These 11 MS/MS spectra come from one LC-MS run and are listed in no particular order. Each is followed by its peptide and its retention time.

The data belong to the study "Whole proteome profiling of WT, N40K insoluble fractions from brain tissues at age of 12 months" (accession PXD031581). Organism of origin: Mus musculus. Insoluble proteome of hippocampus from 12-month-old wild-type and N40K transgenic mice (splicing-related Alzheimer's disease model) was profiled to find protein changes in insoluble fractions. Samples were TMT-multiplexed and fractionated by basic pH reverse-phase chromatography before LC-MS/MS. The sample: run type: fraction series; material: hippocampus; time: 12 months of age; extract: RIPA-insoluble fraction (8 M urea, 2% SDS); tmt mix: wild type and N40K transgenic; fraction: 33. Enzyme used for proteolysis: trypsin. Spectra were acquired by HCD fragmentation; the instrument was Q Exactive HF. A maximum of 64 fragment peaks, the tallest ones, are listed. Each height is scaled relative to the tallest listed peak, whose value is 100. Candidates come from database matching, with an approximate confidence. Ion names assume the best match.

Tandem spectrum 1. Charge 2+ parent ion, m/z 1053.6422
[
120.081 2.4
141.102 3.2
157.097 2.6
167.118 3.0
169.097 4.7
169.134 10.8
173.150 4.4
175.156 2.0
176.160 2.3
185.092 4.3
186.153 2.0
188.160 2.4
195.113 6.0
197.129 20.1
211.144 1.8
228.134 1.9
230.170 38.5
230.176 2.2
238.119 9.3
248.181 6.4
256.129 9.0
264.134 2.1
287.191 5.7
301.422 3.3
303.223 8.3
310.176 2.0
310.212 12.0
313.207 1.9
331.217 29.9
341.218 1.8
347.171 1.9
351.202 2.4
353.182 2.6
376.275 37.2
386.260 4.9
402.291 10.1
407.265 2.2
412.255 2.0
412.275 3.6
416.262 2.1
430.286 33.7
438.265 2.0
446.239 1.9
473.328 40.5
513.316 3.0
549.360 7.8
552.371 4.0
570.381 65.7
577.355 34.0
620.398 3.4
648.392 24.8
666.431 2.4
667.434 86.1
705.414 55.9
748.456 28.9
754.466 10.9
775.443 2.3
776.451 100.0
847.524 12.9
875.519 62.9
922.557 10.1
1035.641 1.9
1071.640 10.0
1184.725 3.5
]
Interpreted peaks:
y1 +K[TMT6plex]: 376.28
y2 +P: 473.33
y3 +P: 570.38
y4 +P: 667.43
y5 +S: 754.47
y7 +PA: 922.56
y8 +L: 1035.64
b1 +[TMT6plex]-T: 331.22
b2 +V: 430.29
b3 +F: 577.36
b4 +A: 648.39
b5 +G: 705.41
b6 +A: 776.45
b7 +V: 875.52
b9 +PV: 1071.64
b10 +L: 1184.73
y3-H2O: 552.37
b2-H2O: 412.28
a1: 303.22
a2: 402.29
a3: 549.36
a4: 620.40
a6: 748.46
a7: 847.52
PA-CO internal: 141.10
SP-CO internal: 157.10
PP-CO internal: 167.12
PA internal: 169.10
VP-CO internal: 169.13
SP internal: 185.09
PP internal: 195.11
VP internal: 197.13
LP internal: 211.14
GAV internal: 228.13
PAS-H2O internal: 238.12
PAS internal: 256.13
PVL internal: 310.21
FAGA internal: 347.17
PASP internal: 353.18
PVLP internal: 407.27
F immonium: 120.08
tag ion: 230.17
Sequence: [TMT6plex]-TVFAGAVPVLPASPPPK[TMT6plex]
Probability correct: 99%
Other candidates: nothing close
RT (min): 91.0

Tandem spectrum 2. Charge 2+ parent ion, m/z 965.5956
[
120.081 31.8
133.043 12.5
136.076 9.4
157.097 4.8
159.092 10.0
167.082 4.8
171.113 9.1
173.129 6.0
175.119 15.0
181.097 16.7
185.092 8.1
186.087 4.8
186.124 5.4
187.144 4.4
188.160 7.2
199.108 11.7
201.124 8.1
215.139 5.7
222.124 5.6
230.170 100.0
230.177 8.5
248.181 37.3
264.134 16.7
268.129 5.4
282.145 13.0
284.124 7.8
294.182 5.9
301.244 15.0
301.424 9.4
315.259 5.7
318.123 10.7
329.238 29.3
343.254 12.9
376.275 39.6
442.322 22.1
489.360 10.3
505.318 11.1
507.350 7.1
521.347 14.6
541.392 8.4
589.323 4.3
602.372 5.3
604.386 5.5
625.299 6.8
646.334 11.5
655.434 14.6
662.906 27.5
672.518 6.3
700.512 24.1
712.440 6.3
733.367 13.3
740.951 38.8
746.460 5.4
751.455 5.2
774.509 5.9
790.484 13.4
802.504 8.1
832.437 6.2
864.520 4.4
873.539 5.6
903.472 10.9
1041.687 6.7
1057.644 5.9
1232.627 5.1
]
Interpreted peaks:
y1 +K[TMT6plex]: 376.28
y2 +I: 489.36
y4 +QE: 746.46
y7 +PTI: 1057.64
b1 +[TMT6plex]-V: 329.24
b2 +I: 442.32
b3 +V: 541.39
b4 +N: 655.43
b5 +F: 802.50
b6 +A: 873.54
a1: 301.24
a5: 774.51
F immonium: 120.08
tag ion: 230.17
Sequence: [TMT6plex]-VIVNFAPTIQEIK[TMT6plex]
Probability correct: 99%
Other candidates: nothing close
RT (min): 92.1

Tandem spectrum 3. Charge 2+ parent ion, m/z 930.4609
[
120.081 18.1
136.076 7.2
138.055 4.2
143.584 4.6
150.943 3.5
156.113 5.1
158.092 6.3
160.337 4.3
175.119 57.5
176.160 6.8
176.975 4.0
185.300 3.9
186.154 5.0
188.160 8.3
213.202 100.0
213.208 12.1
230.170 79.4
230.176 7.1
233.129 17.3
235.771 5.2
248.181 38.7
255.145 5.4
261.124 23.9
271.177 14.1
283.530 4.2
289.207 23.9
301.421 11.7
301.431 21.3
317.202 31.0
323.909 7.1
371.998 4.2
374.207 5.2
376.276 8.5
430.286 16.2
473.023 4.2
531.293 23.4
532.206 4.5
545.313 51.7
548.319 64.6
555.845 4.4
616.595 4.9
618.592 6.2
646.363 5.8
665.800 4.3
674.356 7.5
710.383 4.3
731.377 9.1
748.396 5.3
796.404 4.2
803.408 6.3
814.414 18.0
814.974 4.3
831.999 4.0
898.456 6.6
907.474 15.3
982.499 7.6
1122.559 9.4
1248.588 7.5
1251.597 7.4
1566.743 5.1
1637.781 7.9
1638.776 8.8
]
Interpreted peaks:
y1 +R: 175.12
y4 +PYL: 548.32
y6 +AE: 748.40
y8 +FS: 982.50
b1 +[TMT6plex]-S: 317.20
b2 +I: 430.29
b3 +D: 545.31
b4 +E: 674.36
b5 +G: 731.38
y1-NH3: 158.09
y2-NH3: 271.18
y4-NH3: 531.29
y10-CH4SO: 1122.56
y11-CH4SO: 1251.60
b6-CH4SO: 814.41
b10-CH4SO: 1248.59
a1: 289.21
a4: 646.36
precursor-CH4SO++: 898.46
PYL internal: 374.21
F immonium: 120.08
Y immonium: 136.08
tag ion: 230.17
Sequence: [TMT6plex]-SIDEGM[Oxidation]FSAEPYLR
Probability correct: 99%
Other candidates: nothing close
RT (min): 61.3

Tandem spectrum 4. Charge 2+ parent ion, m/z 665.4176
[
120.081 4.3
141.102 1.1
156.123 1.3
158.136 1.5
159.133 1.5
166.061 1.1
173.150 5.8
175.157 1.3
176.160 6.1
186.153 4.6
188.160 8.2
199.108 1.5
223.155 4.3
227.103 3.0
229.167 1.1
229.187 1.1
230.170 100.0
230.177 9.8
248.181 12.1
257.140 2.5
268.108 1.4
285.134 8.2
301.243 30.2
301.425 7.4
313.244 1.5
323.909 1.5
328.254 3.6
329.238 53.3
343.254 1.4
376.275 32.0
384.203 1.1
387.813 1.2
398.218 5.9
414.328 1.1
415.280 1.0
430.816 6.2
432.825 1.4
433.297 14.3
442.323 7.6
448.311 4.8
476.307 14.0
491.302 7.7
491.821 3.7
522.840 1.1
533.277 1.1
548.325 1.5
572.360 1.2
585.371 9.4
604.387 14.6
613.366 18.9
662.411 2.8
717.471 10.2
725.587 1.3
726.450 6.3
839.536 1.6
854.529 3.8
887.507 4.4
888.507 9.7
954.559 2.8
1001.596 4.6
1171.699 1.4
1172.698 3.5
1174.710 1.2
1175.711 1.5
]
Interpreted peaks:
y1 +K[TMT6plex]: 376.28
y2 +D: 491.30
y3 +L: 604.39
y4 +I: 717.47
y5 +H: 854.53
y6 +F: 1001.60
b1 +[TMT6plex]-V: 329.24
b2 +F: 476.31
b3 +H: 613.37
b4 +I: 726.45
b5 +L: 839.54
b6 +D: 954.56
a1: 301.24
a2: 448.31
a3: 585.37
FH-CO internal: 257.14
FH internal: 285.13
FHI internal: 398.22
F immonium: 120.08
tag ion: 230.17
Sequence: [TMT6plex]-VFHILDK[TMT6plex]
Probability correct: 99%
Other candidates: nothing close
RT (min): 61.6

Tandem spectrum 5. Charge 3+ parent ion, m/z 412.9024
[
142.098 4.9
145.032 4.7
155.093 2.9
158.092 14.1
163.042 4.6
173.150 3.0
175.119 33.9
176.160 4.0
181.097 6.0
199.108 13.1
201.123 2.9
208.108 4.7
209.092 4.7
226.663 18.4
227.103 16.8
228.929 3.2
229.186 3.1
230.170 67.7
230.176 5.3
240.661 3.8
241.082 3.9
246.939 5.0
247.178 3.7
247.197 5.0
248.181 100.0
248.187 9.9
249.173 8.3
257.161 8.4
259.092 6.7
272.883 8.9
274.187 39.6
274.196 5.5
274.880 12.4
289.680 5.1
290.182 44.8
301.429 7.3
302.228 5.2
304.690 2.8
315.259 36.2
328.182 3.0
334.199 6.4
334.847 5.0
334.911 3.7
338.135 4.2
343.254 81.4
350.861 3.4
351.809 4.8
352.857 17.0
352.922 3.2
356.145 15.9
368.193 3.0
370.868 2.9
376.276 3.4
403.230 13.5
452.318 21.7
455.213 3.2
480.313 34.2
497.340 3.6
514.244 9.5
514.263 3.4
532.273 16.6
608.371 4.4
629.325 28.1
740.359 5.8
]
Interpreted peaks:
y1 +R: 175.12
y2 +V: 274.19
y3 +E: 403.23
y4 +E: 532.27
y5 +P: 629.33
b1 +[TMT6plex]-L: 343.25
b2 +H: 480.31
b2++: 240.66
b3 +Q: 608.37
b3++: 304.69
y1-NH3: 158.09
y2-NH3: 257.16
y4-H2O: 514.26
y6-NH3: 740.36
a1: 315.26
a2: 452.32
PE-CO internal: 199.11
PE-H2O internal: 209.09
PE internal: 227.10
EE-H2O internal: 241.08
EE internal: 259.09
PEE-H2O internal: 338.14
PEE internal: 356.15
PEEV internal: 455.21
tag ion: 230.17
Sequence: [TMT6plex]-LHQPEEVR
Probability correct: 99%
Other candidates: nothing close
RT (min): 20.7

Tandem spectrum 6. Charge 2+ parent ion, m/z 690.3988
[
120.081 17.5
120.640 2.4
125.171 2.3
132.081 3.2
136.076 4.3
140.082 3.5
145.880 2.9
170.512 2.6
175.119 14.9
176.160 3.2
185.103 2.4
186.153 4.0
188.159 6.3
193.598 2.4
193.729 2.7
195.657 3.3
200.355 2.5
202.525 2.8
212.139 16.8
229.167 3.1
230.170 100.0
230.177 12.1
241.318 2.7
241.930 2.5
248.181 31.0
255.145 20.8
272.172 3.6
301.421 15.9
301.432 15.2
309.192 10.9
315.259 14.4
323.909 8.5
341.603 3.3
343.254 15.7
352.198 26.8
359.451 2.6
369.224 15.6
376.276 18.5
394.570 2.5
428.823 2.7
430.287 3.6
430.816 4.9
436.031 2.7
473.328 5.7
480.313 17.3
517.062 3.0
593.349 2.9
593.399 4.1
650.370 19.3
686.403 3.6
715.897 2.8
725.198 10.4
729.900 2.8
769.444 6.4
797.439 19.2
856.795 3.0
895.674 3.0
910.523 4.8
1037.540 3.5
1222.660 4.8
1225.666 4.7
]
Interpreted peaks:
y1 +R: 175.12
y2 +P: 272.17
y3 +P: 369.22
y9: 1037.54
b1 +[TMT6plex]-L: 343.25
b2 +S: 430.29
b3 +Y: 593.35
b4 +G: 650.37
b5 +F: 797.44
b6 +L: 910.52
y2-NH3: 255.15
y3-NH3: 352.20
a1: 315.26
a5: 769.44
F immonium: 120.08
Y immonium: 136.08
tag ion: 230.17
Sequence: [TMT6plex]-LSYGFLTPPR
Probability correct: 99%
Other candidates: nothing close
RT (min): 73.9

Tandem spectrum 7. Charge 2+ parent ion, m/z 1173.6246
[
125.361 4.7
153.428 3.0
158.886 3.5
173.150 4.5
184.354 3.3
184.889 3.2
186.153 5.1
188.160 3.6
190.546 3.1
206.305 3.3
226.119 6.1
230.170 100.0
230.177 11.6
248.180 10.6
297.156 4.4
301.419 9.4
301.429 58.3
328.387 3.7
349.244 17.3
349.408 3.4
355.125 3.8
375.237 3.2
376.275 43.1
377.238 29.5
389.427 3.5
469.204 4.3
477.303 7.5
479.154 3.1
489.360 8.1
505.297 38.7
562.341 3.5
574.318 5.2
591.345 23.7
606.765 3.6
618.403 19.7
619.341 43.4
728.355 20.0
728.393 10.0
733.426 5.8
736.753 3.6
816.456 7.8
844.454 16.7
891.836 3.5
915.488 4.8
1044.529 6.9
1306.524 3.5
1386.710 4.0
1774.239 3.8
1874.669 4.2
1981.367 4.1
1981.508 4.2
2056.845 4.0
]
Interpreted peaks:
y1 +K[TMT6plex]: 376.28
y2 +I: 489.36
y3 +E: 618.40
y4 +D: 733.43
b1 +[TMT6plex]-F: 377.24
b2 +Q: 505.30
b3 +N: 619.34
b5 +PQ: 844.45
b6 +A: 915.49
b7 +E: 1044.53
a1: 349.24
a2: 477.30
a3: 591.35
a5: 816.46
PQ internal: 226.12
PQA internal: 297.16
tag ion: 230.17
Sequence: [TMT6plex]-FQNPQAEGVNAVEDEIK[TMT6plex]
Probability correct: 99%
Other candidates: nothing close
RT (min): 72.3

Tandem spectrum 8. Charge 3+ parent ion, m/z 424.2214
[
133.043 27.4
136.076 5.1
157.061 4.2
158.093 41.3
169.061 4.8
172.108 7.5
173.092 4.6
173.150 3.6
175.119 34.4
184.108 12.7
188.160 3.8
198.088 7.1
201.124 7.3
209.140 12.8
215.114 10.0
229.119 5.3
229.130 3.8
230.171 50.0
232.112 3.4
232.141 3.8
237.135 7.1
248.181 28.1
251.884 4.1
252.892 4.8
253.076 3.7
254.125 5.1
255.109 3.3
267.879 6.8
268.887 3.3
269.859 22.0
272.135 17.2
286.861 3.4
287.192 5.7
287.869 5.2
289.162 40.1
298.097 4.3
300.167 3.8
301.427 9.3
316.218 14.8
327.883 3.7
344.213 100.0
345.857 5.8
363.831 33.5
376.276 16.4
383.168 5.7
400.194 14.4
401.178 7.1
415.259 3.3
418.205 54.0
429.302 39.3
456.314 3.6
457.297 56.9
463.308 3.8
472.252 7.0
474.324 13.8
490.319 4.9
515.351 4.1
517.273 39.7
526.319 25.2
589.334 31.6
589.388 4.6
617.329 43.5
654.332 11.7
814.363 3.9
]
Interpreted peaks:
y1 +R: 175.12
y2 +G: 232.14
y3 +G: 289.16
y4 +E: 418.21
y5 +V: 517.27
y6 +H: 654.33
y7 +C[Carbamidomethyl]: 814.36
b1 +[TMT6plex]-N: 344.21
b2 +I: 457.30
b3 +C[Carbamidomethyl]: 617.33
y1-NH3: 158.09
y2-NH3: 215.11
y3-NH3: 272.14
y4-H2O: 400.19
y4-NH3: 401.18
a1: 316.22
a2: 429.30
a3: 589.33
VE-CO internal: 201.12
HV-CO internal: 209.14
VE internal: 229.12
HV internal: 237.14
C[Carbamidomethyl]H internal: 298.10
C(cam) immonium: 133.04
tag ion: 230.17
Sequence: [TMT6plex]-NIC[Carbamidomethyl]HVEGGR
Probability correct: 99%
Other candidates: nothing close
RT (min): 18.5

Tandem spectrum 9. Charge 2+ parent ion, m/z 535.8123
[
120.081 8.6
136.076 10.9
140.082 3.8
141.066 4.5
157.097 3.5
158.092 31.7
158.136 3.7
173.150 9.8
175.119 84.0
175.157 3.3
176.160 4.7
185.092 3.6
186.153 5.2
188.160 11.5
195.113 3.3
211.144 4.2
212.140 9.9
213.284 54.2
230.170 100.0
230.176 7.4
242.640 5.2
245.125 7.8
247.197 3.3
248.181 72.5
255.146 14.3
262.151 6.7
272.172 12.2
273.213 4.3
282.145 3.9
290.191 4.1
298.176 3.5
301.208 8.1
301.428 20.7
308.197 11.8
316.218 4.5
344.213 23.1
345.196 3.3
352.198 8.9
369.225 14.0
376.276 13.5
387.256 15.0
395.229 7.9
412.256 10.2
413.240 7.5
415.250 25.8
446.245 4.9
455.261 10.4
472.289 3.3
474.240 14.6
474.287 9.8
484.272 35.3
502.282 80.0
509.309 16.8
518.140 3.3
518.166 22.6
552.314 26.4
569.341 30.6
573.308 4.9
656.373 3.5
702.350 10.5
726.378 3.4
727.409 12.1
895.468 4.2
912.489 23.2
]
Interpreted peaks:
y1 +R: 175.12
y2 +S: 262.15
y4 +PL: 472.29
y5 +P: 569.34
y6 +S: 656.37
y7 +A: 727.41
b1 +[TMT6plex]-N: 344.21
b2 +A: 415.25
b3 +S: 502.28
y1-NH3: 158.09
y2-NH3: 245.13
y4-NH3: 455.26
y5-NH3: 552.31
b3-H2O: 484.27
a1: 316.22
a2: 387.26
a3: 474.29
SP-CO internal: 157.10
SP internal: 185.09
PP internal: 195.11
PL internal: 211.14
SPP internal: 282.15
PLS internal: 298.18
PPL internal: 308.20
SPPL internal: 395.23
tag ion: 230.17
Sequence: [TMT6plex]-NASPPLSR
Probability correct: 99%
Other candidates: nothing close
RT (min): 21.2

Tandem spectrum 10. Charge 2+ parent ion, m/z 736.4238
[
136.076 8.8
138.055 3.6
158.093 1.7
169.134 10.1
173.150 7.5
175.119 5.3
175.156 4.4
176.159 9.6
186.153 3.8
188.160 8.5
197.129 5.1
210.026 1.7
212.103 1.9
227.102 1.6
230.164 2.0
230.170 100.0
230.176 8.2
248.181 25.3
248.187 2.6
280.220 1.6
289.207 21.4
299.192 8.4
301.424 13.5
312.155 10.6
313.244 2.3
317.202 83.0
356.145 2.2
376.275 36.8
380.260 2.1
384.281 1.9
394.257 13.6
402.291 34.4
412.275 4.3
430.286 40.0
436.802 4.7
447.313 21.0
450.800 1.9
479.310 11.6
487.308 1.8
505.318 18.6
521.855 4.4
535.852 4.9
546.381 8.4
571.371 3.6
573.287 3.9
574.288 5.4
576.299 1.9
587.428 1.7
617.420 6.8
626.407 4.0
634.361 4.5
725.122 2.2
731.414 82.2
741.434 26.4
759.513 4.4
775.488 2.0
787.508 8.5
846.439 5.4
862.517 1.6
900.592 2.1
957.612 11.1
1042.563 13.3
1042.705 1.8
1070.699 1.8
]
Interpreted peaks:
y1 +K[TMT6plex]: 376.28
y2 +E: 505.32
y3 +E: 634.36
y4 +P: 731.41
y5 +D: 846.44
y7 +PV: 1042.56
b1 +[TMT6plex]-S: 317.20
b2 +I: 430.29
b4 +PV: 626.41
b5 +D: 741.43
y2-H2O: 487.31
b2-H2O: 412.28
a1: 289.21
a2: 402.29
PV-CO internal: 169.13
PV internal: 197.13
PE internal: 227.10
PVD internal: 312.16
PEE internal: 356.15
tag ion: 230.17
Sequence: [TMT6plex]-SIPVDPEEK[TMT6plex]
Probability correct: 99%
Other candidates: nothing close
Another precursor seems to contribute: [TMT6plex]-K[TMT6plex]AEIGIAM[Oxidation]GSGTAVAK[TMT6plex], charge 3, m/z 736.44; its peaks: y2 447.31, y3 546.38, y4 617.42, y6 775.49, b3 787.51, y7 862.52, b4 900.59, b5 957.61, b6 1070.70
RT (min): 44.3

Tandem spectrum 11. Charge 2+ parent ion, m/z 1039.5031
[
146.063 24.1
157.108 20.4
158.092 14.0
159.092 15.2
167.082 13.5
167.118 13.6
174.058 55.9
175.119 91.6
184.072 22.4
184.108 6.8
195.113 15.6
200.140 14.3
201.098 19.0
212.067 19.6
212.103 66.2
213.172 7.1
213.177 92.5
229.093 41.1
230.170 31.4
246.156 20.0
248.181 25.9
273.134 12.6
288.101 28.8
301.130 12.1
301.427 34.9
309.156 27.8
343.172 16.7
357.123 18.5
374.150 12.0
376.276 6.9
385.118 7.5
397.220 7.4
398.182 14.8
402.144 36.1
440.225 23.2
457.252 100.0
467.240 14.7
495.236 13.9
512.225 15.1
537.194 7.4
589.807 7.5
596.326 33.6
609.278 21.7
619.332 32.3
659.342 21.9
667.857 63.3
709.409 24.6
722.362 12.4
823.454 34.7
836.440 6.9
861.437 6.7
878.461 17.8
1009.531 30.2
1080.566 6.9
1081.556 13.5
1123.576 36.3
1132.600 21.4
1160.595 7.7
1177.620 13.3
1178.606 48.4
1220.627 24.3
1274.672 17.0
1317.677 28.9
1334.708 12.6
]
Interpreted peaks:
y1 +R: 175.12
y2 +A: 246.16
y4 +PN: 457.25
y10++: 619.33
y11 +P: 1334.71
y11++: 667.86
b1 +[Acetyl]-M: 174.06
b2 +N: 288.10
b3 +N: 402.14
y1-H2O: 157.11
y1-NH3: 158.09
y3-NH3: 343.17
y4-NH3: 440.23
y5-NH3: 596.33
y6-NH3: 709.41
y7-NH3: 823.45
y8-NH3: 1009.53
y9-NH3: 1123.58
y10-NH3: 1220.63
y11-NH3: 1317.68
y11-NH3++: 659.34
b3-NH3: 385.12
a1: 146.06
a3: 374.15
PP-CO internal: 167.12
PN-CO internal: 184.11
PP internal: 195.11
NN-CO internal: 201.10
PN internal: 212.10
NN internal: 229.09
NW-CO internal: 273.13
NW internal: 301.13
PPN internal: 309.16
PNW internal: 398.18
PPNW internal: 495.24
PNWN internal: 512.23
PPNWN internal: 609.28
PPNWNI internal: 722.36
W immonium: 159.09
Sequence: [Acetyl]-MNNLNDPPNWNIRPNAR
Probability correct: 99%
Other candidates: nothing close
RT (min): 57.7